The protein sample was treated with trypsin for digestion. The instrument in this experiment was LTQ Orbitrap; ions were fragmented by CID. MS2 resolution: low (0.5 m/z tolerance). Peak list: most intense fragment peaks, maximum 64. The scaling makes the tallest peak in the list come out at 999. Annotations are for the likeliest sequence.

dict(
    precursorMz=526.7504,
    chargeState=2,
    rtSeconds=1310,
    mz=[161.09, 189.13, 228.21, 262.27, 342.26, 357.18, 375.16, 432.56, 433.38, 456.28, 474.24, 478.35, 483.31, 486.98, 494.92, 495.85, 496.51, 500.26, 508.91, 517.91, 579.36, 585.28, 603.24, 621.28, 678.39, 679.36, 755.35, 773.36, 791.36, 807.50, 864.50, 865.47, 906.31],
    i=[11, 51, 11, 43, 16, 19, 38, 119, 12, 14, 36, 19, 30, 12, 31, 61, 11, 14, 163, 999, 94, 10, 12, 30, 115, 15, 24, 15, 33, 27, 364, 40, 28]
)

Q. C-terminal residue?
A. Residue: lysine (K).

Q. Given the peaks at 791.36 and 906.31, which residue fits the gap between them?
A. A gap of 114.95 fits aspartate (D), residue mass 115.03.

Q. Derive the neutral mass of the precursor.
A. The neutral mass is 1051.486 Da, from (m/z − 1.00728) × 2.

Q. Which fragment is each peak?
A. 262.27: y2 +DK | 579.36: y5 +M[+15.9949]GL | 678.39: y6 +V | 807.50: y7 +E | 864.50: y8 +G | 432.56: y8^2 | 483.31: y9^2 +T | 189.13: b2 +ST | 375.16: b4 +GE | 474.24: b5 +V | 621.28: b6 +M[+15.9949] | 791.36: b8 +GL | 906.31: b9 +D | 456.28: b5-H2O | 603.24: b6-H2O | 773.36: b8-H2O | 161.09: a2 | 517.91: parent-H2O^2 | 679.36: y6 M+1 | 865.47: y8 M+1

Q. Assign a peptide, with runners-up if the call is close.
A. STGEVM[+15.9949]GLDK (almost certain)